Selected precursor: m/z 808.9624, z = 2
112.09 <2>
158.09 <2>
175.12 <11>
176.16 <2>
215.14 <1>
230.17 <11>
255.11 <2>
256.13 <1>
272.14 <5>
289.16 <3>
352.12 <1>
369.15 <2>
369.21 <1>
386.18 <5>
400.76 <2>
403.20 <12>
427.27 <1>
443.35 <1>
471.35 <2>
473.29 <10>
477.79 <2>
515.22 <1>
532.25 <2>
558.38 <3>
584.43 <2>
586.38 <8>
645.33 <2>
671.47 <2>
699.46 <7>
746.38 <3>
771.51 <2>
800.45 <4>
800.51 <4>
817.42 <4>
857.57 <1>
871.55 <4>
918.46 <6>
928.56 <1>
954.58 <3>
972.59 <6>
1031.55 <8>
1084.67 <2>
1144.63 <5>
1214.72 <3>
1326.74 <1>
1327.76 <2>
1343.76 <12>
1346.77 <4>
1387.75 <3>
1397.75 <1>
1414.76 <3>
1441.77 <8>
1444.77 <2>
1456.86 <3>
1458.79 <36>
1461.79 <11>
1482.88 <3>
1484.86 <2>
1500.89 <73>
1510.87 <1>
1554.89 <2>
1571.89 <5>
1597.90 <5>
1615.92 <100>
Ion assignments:
y1	175.12
y2	289.16
y3	403.20
y4	532.25
y5	645.33
y6	746.38
y7	817.42
y8	918.46
y9	1031.55
y10	1144.63
b2	473.29
b3	586.38
b4	699.46
b5	800.51
b6	871.55
b7	972.59
b9	1214.72
y1-NH3	158.09
y2-NH3	272.14
y3-NH3	386.18
y4-NH3	515.22
y11-NH3	1484.86
b6-H2O^2	427.27
b7-H2O	954.58
b7-H2O^2	477.79
a3	558.38
a4	671.47
precursor-NH3^2	800.45
internal K[TMT6plex]IL	584.43
Imm-R-NH3	112.09
tag ion	230.17
Top candidate: DK[TMT6plex]ILTATIENNR, very strong
Modified residues: a TMT 6/10/11-plex tag on K2
Molecular formula: C66[13C]4H122N19[15N]O23
Taxon: Homo sapiens
Neutral mass: 1615.910 Da
Residues whose order the peaks leave open: D1-K2

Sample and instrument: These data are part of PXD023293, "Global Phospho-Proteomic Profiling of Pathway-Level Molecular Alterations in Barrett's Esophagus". The material is from Homo sapiens. Sample details: material: esophageal biopsy; multiplexed: Barrett's esophagus, paired adjacent normal and non-Barrett's control biopsies. Proteins were cut into peptides with trypsin. Acquisition instrument: Q Exactive HF-X. Peaks come from MaxQuant's processed lists, in which most multiply charged fragments are given as 1+.